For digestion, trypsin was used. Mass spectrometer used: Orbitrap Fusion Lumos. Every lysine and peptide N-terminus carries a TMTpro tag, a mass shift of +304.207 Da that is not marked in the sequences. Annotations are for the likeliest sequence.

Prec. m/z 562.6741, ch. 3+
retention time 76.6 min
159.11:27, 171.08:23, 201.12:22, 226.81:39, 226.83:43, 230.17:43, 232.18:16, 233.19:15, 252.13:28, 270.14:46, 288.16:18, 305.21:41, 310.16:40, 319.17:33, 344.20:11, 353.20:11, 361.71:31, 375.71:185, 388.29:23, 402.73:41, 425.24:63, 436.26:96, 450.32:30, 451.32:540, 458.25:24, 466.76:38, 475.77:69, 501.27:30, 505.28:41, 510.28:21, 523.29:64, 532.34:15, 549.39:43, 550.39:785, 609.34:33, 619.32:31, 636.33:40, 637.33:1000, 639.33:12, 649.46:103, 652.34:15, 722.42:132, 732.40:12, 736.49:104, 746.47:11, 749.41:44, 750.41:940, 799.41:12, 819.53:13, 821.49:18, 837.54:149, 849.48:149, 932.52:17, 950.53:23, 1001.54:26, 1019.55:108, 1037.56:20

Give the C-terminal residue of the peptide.
Lysine, K.

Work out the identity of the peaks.
201.12 int. VT | 270.14 int. VTS-H2O | 288.16 int. VTS | 305.21 whole tag | 436.26 b1 | 451.32 y1 | 505.28 b2-H2O | 523.29 b2 | 550.39 y2 | 609.34 a3 | 619.32 b3-H2O | 637.33 b3 | 649.46 y3 | 722.42 a4 | 732.40 b4-H2O | 736.49 y4 | 750.41 b4 | 819.53 y5-H2O | 821.49 a5 | 837.54 y5 | 849.48 b5 | 932.52 b6-H2O | 950.53 b6 | 1019.55 b7-H2O | 1037.56 b7

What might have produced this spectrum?
MSNLVTSVVK
Certainty: very strong, 99%

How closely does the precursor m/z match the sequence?
The m/z should be 562.6754 in theory, so the error is -2.3 ppm.

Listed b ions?
b1, b2, b3, b4, b5, b6 and b7.

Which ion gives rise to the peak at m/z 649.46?
It is y3 at m/z 649.46: the last 3 residues (VVK), charge 1+.

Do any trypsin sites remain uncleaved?
Zero missed sites.